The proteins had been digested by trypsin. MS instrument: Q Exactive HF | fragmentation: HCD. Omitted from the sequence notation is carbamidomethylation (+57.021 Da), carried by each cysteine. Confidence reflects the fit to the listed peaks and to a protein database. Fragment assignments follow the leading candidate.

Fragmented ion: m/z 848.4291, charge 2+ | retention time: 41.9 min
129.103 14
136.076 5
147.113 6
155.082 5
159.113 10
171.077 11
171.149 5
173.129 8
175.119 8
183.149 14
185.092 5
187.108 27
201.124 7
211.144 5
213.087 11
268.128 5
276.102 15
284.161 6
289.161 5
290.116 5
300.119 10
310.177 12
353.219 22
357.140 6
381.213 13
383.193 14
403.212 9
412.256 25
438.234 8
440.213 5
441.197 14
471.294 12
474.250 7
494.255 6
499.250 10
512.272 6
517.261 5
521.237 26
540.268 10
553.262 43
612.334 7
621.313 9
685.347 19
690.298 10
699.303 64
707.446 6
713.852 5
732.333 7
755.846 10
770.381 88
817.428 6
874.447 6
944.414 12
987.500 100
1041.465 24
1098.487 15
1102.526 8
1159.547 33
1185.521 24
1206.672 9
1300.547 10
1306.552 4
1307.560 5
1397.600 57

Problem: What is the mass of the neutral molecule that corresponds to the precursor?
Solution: 1694.844 Da; that is (m/z − 1.00728) times 2.

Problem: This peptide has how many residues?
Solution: Residues: 18.

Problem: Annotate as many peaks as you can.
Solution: y1 +R (175.119); y3 +GG (289.161); y6 +GFQ (621.313); y8 +PV (817.428); y9 +G (874.447); y10 +P[Oxidation] (987.500); y10++ (494.255); y11 +D (1102.526); y12 +G (1159.547); y14++ +PI (685.347); y15++ +G (713.852); y16++ +P[Oxidation] (770.381); a2 (129.103); internal-P[Oxidation]GP (268.128); internal-P[Oxidation]GPI (381.213); internal-PIGD (383.193); internal-P[Oxidation]GPIG (438.234); internal-P[Oxidation]GPIGD (553.262)

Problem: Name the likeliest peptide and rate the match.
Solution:
1. GVP[Oxidation]GPIGDP[Oxidation]GPVGFQGGR (prob. 0.90)

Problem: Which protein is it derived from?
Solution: Collagen alpha-1(I) chain-like (LOC116295454, A0A6P8I2P7, Actinia tenebrosa), residues 450 to 467.

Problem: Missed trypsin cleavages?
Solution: Missed cleavages: none.